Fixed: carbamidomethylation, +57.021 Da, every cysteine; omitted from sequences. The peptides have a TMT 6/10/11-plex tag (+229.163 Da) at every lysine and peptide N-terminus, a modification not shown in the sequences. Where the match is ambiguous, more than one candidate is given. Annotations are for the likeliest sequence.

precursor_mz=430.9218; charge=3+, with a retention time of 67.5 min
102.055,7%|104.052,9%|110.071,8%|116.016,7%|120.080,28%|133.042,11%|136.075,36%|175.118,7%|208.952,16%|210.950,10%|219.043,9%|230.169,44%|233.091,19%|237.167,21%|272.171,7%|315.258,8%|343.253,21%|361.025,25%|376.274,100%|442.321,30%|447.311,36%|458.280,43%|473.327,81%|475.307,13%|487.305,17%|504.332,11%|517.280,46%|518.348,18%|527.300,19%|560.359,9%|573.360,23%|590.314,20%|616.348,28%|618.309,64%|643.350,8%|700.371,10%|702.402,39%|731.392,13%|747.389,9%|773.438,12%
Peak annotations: {"y1+": 376.274, "y2+": 473.327, "b3+": 618.309, "whole tag": 230.169, "b2+": 458.280, "y2++": 237.167, "b1+": 343.253, "a3+": 590.314, "b4+": 731.392, "immonium C(cam)": 133.042, "y3+": 560.359, "a1+": 315.258, "y3-NH3++": 272.171}
Top hit: IDCLSPK [98%]
Precursor mass error: +1.3 ppm | Explained intensity: 47% | Backbone bonds with an ion: 6 of 6 | Source protein: Pitrilysin metalloproteinase 1 (PITRM1, A0ABI7Z466) | Location: 524-530 | Residues whose order the peaks leave open: none

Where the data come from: The sample under study is from Felis catus. The sample: material: kidney cortex. The proteins had been digested by trypsin. The measurements were made on Orbitrap Fusion Lumos.